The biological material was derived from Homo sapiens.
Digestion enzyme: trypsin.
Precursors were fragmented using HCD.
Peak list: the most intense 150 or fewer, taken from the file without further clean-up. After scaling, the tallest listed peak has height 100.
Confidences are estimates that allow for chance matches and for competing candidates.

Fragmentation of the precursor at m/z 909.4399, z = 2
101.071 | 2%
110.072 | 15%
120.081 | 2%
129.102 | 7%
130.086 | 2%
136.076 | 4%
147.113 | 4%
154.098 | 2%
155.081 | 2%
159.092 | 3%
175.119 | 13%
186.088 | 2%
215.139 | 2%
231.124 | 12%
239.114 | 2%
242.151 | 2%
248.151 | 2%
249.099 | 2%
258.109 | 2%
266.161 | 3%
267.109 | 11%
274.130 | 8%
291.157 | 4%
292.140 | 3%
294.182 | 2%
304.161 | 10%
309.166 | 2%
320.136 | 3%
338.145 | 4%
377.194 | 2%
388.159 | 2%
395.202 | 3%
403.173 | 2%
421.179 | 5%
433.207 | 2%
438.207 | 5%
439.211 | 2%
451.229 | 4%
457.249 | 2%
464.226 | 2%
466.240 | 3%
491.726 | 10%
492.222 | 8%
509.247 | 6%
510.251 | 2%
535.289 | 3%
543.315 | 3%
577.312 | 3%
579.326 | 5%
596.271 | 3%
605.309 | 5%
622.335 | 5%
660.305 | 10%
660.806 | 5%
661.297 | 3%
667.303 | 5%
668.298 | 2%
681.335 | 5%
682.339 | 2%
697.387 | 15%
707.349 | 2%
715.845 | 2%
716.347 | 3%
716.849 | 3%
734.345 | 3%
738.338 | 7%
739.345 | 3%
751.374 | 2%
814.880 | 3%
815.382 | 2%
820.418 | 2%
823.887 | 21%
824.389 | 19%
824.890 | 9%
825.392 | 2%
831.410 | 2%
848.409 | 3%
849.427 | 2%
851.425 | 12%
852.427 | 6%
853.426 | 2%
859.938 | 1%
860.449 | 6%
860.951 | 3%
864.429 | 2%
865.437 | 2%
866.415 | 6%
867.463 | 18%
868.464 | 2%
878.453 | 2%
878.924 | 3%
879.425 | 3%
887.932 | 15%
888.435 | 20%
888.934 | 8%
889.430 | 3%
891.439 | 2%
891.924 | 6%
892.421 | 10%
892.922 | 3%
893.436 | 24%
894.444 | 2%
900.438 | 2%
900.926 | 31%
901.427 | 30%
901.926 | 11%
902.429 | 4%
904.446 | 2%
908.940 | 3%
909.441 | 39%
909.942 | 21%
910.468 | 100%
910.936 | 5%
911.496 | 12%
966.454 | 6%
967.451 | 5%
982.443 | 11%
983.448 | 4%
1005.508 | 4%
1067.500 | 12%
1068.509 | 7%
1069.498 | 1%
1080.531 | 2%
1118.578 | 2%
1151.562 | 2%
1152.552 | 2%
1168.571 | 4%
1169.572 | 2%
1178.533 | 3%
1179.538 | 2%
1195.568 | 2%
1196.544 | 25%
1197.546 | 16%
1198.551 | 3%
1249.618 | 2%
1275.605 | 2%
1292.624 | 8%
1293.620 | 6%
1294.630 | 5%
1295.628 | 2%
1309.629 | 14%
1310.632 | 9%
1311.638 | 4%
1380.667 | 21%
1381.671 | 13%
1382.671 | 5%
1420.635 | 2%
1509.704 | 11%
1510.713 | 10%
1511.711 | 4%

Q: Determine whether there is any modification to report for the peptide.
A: Yes; carbamylation on the N-terminus.

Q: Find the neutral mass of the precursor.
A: 1816.865 Da, obtained as 2 × (m/z − 1.00728).

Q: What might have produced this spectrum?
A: [+43.0058]-KHEAIETDIAAYEER, 0.99

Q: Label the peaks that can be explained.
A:
- 175.119: y1
- 304.161: y2
- 433.207: y3
- 596.271: y4
- 667.303: y5
- 738.338: y6
- 851.425: y7
- 966.454: y8
- 1067.500: y9
- 1196.544: y10
- 1309.629: y11
- 1380.667: y12
- 1509.704: y13
- 823.887: y14++
- 309.166: b2
- 438.207: b3
- 509.247: b4
- 622.335: b5
- 751.374: b6
- 1080.531: b9
- 1151.562: b10
- 1178.533: y10-H2O
- 814.880: y14-H2O++
- 291.157: b2-H2O
- 292.140: b2-NH3
- 421.179: b3-NH3
- 605.309: b5-NH3
- 734.345: b6-NH3
- 900.438: parent-H2O++
- 900.926: parent-NH3++
- 909.441: parent++
- 239.114: int. HE-CO
- 249.099: int. HE-H2O
- 267.109: int. HE
- 320.136: int. HEA-H2O
- 338.145: int. HEA
- 451.229: int. HEAI
- 110.072: H immonium
- 136.076: Y immonium
- 439.211: b3 iso1
- 510.251: b4 iso1
- 739.345: y6 iso1
- 815.382: y14-H2O++ iso1
- 824.389: y14++ iso1
- 824.890: y14++ iso2
- 825.392: y14++ iso3
- 852.427: y7 iso1
- 853.426: y7 iso2
- 901.427: parent-NH3++ iso1
- 901.926: parent-NH3++ iso2
- 902.429: parent-NH3++ iso3
- 909.942: parent++ iso1
- 967.451: y8 iso1
- 1068.509: y9 iso1
- 1179.538: y10-H2O iso1
- 1197.546: y10 iso1
- 1198.551: y10 iso2
- 1310.632: y11 iso1
- 1311.638: y11 iso2
- 1381.671: y12 iso1
- 1382.671: y12 iso2
- 1510.713: y13 iso1
- 1511.711: y13 iso2

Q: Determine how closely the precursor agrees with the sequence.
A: Compared with the calculated m/z (909.4369), the error amounts to +3.3 ppm.

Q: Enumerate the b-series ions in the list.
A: b2, b3, b4, b5, b6, b9 and b10.